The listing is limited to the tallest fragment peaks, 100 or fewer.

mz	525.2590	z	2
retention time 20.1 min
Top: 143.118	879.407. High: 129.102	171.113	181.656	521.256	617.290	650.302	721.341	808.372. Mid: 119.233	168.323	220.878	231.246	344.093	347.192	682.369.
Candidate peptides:
1) AVASAESSAEK | 99%
Theoretical neutral mass: 1048.5037 Da; Precursor error: -0.2 ppm; Matched intensity: 74%; Cleavages seen: 6 of 10; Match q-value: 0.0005; Neutral mass: 1048.503 Da
Fragment annotation:
879.407 y9
143.118 a2
808.372 y8
171.113 b2
721.341 y7
650.302 y6
129.102 y1-H2O
521.256 y5
347.192 y3

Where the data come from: The sample was prepared from Mycobacterium tuberculosis H37Rv. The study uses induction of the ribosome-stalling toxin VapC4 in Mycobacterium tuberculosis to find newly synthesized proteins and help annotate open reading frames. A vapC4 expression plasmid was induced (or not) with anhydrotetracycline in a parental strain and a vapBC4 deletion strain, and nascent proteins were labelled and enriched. Protein cleavage by trypsin. The instrument was Orbitrap Eclipse.